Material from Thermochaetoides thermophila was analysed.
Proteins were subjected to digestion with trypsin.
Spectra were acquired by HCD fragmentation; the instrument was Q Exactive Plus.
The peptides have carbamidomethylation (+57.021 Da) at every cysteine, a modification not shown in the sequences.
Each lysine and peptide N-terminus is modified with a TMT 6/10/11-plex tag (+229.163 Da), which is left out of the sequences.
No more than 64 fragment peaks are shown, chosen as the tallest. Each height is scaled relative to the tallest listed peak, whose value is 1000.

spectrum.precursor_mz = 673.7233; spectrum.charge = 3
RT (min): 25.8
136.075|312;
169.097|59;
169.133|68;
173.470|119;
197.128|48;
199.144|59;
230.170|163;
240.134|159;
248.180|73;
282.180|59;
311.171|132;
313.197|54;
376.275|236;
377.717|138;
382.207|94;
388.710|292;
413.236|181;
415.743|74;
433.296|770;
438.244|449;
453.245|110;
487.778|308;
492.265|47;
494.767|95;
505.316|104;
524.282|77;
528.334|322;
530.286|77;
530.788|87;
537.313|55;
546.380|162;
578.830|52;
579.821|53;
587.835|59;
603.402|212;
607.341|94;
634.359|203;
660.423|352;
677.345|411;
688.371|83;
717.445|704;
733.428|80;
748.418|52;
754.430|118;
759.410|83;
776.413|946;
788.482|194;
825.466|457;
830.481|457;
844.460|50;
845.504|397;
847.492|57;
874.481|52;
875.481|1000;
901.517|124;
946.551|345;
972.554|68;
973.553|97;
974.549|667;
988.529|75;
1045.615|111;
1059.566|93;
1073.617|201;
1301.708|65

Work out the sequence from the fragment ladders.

The precursor sits at m/z 673.7233 with charge 3+, so the neutral mass is 2018.148 Da.

Stepping through the y ions from the C-terminus, beginning from water plus a proton (19.018):
y1 376.275: +357.257 = K(+229.16)
y2 433.296: +57.021 = G
y3 546.380: +113.084 = L/I
y4 603.402: +57.022 = G
y5 660.423: +57.021 = G
y6 717.445: +57.022 = G
y7 788.482: +71.037 = A
y8 845.504: +57.022 = G
y9 946.551: +101.047 = T
y10 1045.615: +99.064 = V
Delta (MH+ - last y): 973.54 = a gap that this step does not resolve

The b series is read from the N-terminus and starts from a proton (1.007):
b2 492.265: +491.258 = a gap (could be D + F, or M + M, after taking off the terminal +229.16, in either order)
b4 677.345: +185.080 = a gap (could be A + N, or G + Q, in either order)
b5 776.413: +99.068 = V
b6 875.481: +99.068 = V
b7 974.549: +99.068 = V
b8 1073.617: +99.068 = V

These singly charged ions give only part of the sequence: <491.258><185.080>VVVVTGAGGGLGK. L is written for L/I.

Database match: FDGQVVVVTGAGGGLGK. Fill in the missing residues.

- (+229.16)-FD: calculated 491.258, observed 491.258
- GQ: calculated 185.080, observed 185.080
Whole peptide: calculated 2018.157 Da, measured 2018.148.

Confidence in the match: very strong
Peak annotations: {"y1": 376.28, "y2": 433.30, "y3": 546.38, "y4": 603.40, "y5": 660.42, "y6": 717.45, "y7": 788.48, "y8": 845.50, "y9": 946.55, "y10": 1045.62, "b2": 492.27, "b4": 677.35, "b5": 776.41, "b6": 875.48, "b7": 974.55, "b8": 1073.62, "a5": 748.42, "a6": 847.49, "int(VV)": 199.14, "cleaved tag": 230.17}